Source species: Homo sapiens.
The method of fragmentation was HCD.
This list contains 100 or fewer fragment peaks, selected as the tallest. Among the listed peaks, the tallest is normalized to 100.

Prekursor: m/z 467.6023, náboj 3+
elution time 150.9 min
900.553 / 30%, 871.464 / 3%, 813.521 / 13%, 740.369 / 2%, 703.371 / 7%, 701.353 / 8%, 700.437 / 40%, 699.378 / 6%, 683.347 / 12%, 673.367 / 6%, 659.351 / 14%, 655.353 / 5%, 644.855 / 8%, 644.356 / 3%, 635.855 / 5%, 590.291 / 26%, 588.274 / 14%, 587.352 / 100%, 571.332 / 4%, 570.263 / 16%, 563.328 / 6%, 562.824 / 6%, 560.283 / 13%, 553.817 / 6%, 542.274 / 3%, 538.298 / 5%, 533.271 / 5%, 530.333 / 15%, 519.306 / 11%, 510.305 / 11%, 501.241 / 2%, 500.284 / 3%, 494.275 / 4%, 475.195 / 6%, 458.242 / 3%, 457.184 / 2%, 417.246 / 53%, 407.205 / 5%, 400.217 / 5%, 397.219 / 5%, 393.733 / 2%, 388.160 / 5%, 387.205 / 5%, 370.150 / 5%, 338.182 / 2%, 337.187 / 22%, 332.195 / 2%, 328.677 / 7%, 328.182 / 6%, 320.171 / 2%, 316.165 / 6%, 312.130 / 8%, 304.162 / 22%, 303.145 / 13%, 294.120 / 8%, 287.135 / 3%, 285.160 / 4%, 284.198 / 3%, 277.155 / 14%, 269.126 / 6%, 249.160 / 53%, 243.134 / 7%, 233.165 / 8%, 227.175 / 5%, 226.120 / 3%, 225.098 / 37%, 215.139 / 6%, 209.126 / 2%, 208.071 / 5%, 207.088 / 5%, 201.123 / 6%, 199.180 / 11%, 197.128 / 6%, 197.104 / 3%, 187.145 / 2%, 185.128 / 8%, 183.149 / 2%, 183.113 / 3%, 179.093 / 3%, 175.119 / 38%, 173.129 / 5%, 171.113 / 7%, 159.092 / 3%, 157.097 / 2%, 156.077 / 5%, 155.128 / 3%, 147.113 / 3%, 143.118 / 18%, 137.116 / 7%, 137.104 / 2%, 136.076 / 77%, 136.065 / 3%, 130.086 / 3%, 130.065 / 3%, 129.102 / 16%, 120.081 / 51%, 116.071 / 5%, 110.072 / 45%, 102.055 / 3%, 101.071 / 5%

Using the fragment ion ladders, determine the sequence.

The precursor at m/z 467.6023 with charge 3+ has a neutral mass of 1399.785 Da.

y ladder, starting at 19.018 for water plus a proton, read from the C-terminus:
y1 175.119: +156.101 = R
y2 304.162: +129.043 = E
y3 417.246: +113.084 = L/I
y4 530.333: +113.087 = L/I
y5 587.352: +57.019 = G
y6 700.437: +113.085 = L/I
y7 813.521: +113.084 = L/I
y8 900.553: +87.032 = S
Gap between the last y ion and the whole peptide (MH+): 500.24 = a gap, left open

Take a proton (1.007) as the start and read the b series from the N-terminus:
b2 277.155: +276.148 = a gap, perhaps L/I + Y
b4 501.241: +224.086 = a gap, perhaps H + S
b5 588.274: +87.033 = S
b6 701.353: +113.079 = L/I
b8 871.464: +170.111 = a gap, perhaps A + V, or G + L/I

Putting the steps together: <276.148><224.086>SLLGLLER. This is not a full sequence. Any L could be I.

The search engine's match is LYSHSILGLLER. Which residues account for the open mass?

Gap 276.148 -> LY (276.147)
Gap 224.086 -> SH (224.091)
The peptide's calculated mass is 1399.782 Da.

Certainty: 99%
Explained peaks: 102.055 (imm(E)), 110.072 (imm(H)), 136.076 (imm(Y)), 143.118 (internal LG-CO), 171.113 (internal LG), 173.129 (internal SI-CO), 175.119 (y1), 183.113 (internal SI-H2O), 197.104 (internal SH-CO), 199.180 (internal IL-CO), 201.123 (internal SI), 207.088 (internal SH-H2O), 209.126 (y3^2), 215.139 (internal LE-CO), 225.098 (internal SH), 227.175 (internal IL), 243.134 (internal LE), 249.160 (a2), 277.155 (b2), 284.198 (internal ILG), 287.135 (y2-NH3), 294.120 (internal SHS-H2O), 304.162 (y2), 312.130 (internal SHS), 320.171 (internal HSI-H2O), 338.182 (internal HSI), 370.150 (internal YSH-H2O), 388.160 (internal YSH), 400.217 (y3-NH3), 417.246 (y3), 475.195 (internal YSHS), 501.241 (b4), 510.305 (y9-H2O^2), 519.306 (y9^2), 530.333 (y4), 553.817 (y10-H2O^2), 560.283 (a5), 562.824 (y10^2), 563.328 (y10^2 iso1), 570.263 (b5-H2O), 587.352 (y5), 588.274 (b5), 644.356 (y11^2), 673.367 (a6), 683.347 (b6-H2O), 700.437 (y6), 701.353 (b6), 813.521 (y7), 871.464 (b8), 900.553 (y8)